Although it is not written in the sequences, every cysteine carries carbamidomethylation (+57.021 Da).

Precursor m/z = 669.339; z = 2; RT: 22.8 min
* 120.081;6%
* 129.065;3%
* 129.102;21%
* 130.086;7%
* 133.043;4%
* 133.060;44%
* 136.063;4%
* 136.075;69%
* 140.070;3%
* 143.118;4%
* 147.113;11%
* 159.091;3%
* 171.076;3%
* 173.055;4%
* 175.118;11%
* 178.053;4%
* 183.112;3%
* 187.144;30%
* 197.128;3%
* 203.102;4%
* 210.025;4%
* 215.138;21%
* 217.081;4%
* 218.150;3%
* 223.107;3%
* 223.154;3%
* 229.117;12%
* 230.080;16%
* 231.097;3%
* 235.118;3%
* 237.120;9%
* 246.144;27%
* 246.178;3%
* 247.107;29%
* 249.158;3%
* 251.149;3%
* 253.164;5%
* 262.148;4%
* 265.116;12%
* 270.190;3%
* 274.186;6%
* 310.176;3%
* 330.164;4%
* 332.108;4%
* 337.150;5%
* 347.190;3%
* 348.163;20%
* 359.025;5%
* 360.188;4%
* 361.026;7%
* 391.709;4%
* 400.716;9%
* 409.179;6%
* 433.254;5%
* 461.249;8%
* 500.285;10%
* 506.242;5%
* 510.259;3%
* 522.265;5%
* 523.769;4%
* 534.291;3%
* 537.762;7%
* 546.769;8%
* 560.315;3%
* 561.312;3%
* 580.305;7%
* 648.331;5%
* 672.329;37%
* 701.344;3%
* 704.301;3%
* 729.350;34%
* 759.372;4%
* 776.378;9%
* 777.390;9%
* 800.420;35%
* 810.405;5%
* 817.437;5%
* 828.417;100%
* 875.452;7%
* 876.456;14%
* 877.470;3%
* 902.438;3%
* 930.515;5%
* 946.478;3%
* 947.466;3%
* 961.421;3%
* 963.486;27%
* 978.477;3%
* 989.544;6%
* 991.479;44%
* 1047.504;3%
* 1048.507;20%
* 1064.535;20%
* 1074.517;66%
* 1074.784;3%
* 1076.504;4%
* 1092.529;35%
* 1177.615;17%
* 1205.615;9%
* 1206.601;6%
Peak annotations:
ion	m/z
y1 +N	133.060
y2 +L	246.144
y3 +T	347.190
y4 +Y	510.259
b2 +LR	270.190
b4 +TE	500.285
b6 +GD	672.329
b7 +G	729.350
b8 +V	828.417
b9 +Y	991.479
b10 +T	1092.529
b10²⁺	546.769
b11 +L	1205.615
y2-NH3	229.117
y3-NH3	330.164
y6-H2O	648.331
b2-NH3	253.164
b8-H2O	810.405
b10-H2O	1074.517
b10-H2O²⁺	537.762
a8	800.420
a9	963.486
a10	1064.535
a11	1177.615
internal GD	173.055
internal TL-CO	187.144
internal TL-H2O	197.128
internal TE-CO	203.102
internal TL	215.138
internal TE	231.097
internal YT-CO	237.120
internal YT-H2O	247.107
internal YT	265.116
imm(Y)	136.075
Call: LRTEGDGVYTLN [firm]
Modified residues: none
Elemental formula: C57H92N16O21
Theoretical neutral mass: 1336.6623 Da
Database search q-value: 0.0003
Specificity: one end was not made by the enzyme

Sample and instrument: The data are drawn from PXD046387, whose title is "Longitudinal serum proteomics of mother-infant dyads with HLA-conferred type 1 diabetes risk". The sample was obtained from Homo sapiens. Recorded for this sample: material: serum; clinical group: HLA-conferred type 1 diabetes risk; time: time of delivery. The sample was digested using trypsin. Spectra were recorded on Q Exactive HF using HCD fragmentation.